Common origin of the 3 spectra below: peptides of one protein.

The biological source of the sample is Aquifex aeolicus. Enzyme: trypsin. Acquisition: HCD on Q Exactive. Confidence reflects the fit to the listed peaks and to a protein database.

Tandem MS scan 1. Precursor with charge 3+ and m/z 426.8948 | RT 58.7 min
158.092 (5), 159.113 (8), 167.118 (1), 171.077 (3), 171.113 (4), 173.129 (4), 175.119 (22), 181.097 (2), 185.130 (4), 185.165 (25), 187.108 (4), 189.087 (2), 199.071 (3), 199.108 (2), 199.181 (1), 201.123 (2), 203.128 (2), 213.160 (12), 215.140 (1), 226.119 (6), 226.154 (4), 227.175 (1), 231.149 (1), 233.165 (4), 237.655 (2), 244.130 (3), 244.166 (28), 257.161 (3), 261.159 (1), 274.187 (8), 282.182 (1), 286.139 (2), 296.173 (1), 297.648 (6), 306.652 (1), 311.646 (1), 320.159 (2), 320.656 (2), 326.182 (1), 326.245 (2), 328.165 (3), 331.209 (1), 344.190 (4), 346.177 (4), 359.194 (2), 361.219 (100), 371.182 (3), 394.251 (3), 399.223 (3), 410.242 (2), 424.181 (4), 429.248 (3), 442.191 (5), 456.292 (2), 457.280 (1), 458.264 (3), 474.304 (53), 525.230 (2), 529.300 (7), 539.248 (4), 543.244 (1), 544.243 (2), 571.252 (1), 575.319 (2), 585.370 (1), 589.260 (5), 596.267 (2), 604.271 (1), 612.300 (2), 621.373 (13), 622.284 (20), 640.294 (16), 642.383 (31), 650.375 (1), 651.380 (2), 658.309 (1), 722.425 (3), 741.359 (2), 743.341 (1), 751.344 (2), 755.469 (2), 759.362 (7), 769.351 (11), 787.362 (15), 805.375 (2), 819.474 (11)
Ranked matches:
1) ESDKPTFISVR | very high
Peak assignments: 175.119: y1, 274.187: y2, 361.219: y3, 474.304: y4, 237.655: y4(2+), 621.373: y5, 722.425: y6, 819.474: y7, 410.242: y7(2+), 575.319: y10(2+), 658.309: b6, 805.375: b7, 158.092: y1-17, 257.161: y2-17, 344.190: y3-17, 456.292: y4-18, 457.280: y4-17, 199.071: b2-18, 442.191: b4-18, 539.248: b5-18, 640.294: b6-18, 320.656: b6-18(2+), 787.362: b7-18, 189.087: a2, 159.113: int(SV-28), 171.113: int(PT-28), 173.129: int(IS-28), 181.097: int(PT-18), 187.108: int(SV), 199.108: int(PT), 201.123: int(IS), 226.154: int(KP), 233.165: int(FI-28), 244.130: int(DK), 261.159: int(FI), 328.165: int(PTF-18), 346.177: int(PTF)
Probably co-isolated: VIIAVDPK/2 at m/z 427.77, with 213.160: b2, 244.166: y2, 326.245: b3, 359.194: y3, 458.264: y4, 529.300: y5, 642.383: y6, 755.469: y7

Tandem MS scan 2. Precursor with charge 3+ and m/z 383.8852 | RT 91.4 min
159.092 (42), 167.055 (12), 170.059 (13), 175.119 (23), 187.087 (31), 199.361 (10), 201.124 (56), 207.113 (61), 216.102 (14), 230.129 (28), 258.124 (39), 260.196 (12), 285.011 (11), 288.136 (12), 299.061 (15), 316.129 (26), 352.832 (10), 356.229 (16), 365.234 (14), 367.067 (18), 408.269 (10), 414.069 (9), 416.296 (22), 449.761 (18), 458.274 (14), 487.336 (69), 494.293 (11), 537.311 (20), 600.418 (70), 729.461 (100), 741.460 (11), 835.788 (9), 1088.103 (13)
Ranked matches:
1) YAWEIALKR | very high
Peak assignments: 175.119: y1, 416.296: y3, 487.336: y4, 600.418: y5, 729.461: y6, 365.234: y6(2+), 458.274: y7(2+), 356.229: y6-18(2+), 449.761: y7-17(2+), 207.113: a2, 230.129: int(AW-28), 258.124: int(AW), 288.136: int(WE-28), 316.129: int(WE), 159.092: imm W

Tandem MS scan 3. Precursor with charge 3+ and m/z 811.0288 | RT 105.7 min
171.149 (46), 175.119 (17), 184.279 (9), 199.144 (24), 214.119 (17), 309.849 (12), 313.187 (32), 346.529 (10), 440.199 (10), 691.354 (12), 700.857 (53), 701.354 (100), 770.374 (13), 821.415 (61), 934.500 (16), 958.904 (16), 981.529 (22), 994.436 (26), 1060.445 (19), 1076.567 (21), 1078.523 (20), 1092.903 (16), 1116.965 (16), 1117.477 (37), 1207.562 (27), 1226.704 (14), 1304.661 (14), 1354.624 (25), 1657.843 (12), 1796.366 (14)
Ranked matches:
1) VVNMAC[+57.0215]C[+57.0215]ELFEEQPEEYKR | very high
Peak assignments: 175.119: y1, 821.415: y6, 1078.523: y8, 1207.562: y9, 1354.624: y10, 958.904: y14(2+), 994.436: y15(2+), 1116.965: y17(2+), 199.144: b2, 313.187: b3, 171.149: a2, 214.119: int(VN), 1117.477: y17(2+) iso1

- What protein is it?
  Transketolase (tkt, O67642).

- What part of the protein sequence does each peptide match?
  ESDKPTFISVR (263-273), YAWEIALKR (524-532), VVNMACCELFEEQPEEYKR (604-622).

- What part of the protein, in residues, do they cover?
  Sequence coverage: 39/689 residues, 6%.